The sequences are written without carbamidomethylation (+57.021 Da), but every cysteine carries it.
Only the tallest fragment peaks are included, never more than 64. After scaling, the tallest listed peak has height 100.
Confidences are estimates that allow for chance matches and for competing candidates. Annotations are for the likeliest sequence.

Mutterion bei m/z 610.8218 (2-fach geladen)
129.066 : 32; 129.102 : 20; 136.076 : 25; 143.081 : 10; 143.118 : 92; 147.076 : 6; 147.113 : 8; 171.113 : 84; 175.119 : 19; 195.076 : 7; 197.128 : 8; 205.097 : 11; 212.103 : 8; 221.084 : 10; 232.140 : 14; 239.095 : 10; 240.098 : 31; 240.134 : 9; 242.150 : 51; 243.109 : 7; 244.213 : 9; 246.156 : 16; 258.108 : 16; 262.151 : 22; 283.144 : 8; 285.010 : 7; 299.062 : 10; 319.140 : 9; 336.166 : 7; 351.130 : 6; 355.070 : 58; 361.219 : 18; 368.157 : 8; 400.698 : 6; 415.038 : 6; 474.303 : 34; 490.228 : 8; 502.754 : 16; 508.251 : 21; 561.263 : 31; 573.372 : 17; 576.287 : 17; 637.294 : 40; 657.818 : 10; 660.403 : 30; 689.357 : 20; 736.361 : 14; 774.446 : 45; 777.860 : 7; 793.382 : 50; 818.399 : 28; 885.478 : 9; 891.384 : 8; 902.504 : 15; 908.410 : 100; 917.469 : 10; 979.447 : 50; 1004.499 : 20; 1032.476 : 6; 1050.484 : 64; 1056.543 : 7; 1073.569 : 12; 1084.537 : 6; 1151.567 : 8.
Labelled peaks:
m/z 175.119: y1
m/z 205.097: b2
m/z 262.151: y2
m/z 319.140: b3
m/z 361.219: y3
m/z 474.303: y4
m/z 573.372: y5
m/z 660.403: y6
m/z 774.446: y7
m/z 885.478: y8-NH3
m/z 902.504: y8
m/z 1056.543: y10-NH3
m/z 1073.569: y10
Peptide candidates:
  FGNQNSVLVSR	99%
PTMs: none | Formula: C52H85N17O17 | Calculated mass: 1219.6309 Da | Explained intensity: 18% | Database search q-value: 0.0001 | Source protein: Uncharacterized protein (EHI_027380, B1N3D8) | Position in protein: 183-193 | Species: Entamoeba histolytica | Neutral mass: 1219.629 Da | Order not shown by the fragments: none
Probably co-isolated: EQQEYFSVEKGEEAR, 3+, precursor 610.28. Ions: y2 246.156, b2 258.108, y5 561.263, y6 689.357, y7 818.399, y8 917.469, y9 1004.499, y10 1151.567

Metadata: The sample was taken from Entamoeba histolytica HM-1:IMSS. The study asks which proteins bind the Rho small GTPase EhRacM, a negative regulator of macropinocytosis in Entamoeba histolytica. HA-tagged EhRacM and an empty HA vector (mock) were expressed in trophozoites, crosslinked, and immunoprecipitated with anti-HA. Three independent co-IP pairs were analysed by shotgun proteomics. Sample details: strain: HM-1:IMSS; material: trophozoites; genotype: empty vector (pEhEx-HA mock); treatment: DSP crosslinking; medium: BIS medium; extract: anti-HA co-immunoprecipitation eluate. The proteins underwent trypsin digestion. These spectra were measured on Orbitrap Fusion Lumos.